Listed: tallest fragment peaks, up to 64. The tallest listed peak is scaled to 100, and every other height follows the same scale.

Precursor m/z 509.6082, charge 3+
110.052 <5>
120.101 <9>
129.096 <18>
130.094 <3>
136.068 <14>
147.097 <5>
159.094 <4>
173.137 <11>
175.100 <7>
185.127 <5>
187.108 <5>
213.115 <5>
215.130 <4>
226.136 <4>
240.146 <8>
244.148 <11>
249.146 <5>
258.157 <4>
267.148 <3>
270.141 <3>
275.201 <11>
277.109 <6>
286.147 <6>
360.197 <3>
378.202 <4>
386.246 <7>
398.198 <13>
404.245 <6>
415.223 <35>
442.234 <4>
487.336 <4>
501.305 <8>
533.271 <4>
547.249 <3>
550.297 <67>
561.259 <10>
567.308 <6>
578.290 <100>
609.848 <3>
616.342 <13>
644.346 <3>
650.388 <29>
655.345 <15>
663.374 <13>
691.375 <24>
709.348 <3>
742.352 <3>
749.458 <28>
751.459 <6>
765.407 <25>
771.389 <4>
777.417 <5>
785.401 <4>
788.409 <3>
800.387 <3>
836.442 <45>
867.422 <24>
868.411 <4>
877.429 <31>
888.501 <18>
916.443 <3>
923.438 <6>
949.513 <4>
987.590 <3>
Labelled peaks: [(275.201, "y(2) +KK"), (404.245, "y(3) +E"), (650.388, "y(5) +VF"), (765.407, "y(6) +D"), (836.442, "y(7) +A"), (949.513, "y(8) +L"), (415.223, "b(4)"), (578.290, "b(5) +Y"), (691.375, "b(6) +L"), (877.429, "b(8) +AD"), (386.246, "y(3)-18"), (655.345, "y(11)-18(2+)"), (398.198, "b(4)-17"), (561.259, "b(5)-17"), (550.297, "a(5)"), (663.374, "a(6)"), (185.127, "internal LA")]
Sequences that fit:
1) K[Methyl]GTNYLADVFEKK (80%)
Neutral mass: 1525.803 Da

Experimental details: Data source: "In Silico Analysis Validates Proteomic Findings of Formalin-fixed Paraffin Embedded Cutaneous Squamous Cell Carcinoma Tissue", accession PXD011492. Source species: Homo sapiens. Recorded for this sample: material: skin tissue, formalin-fixed paraffin-embedded, laser-capture microdissected; clinical group: cutaneous squamous cell carcinoma tumor. Protease for the digest: trypsin. The experiment used LTQ Orbitrap as its mass spectrometer.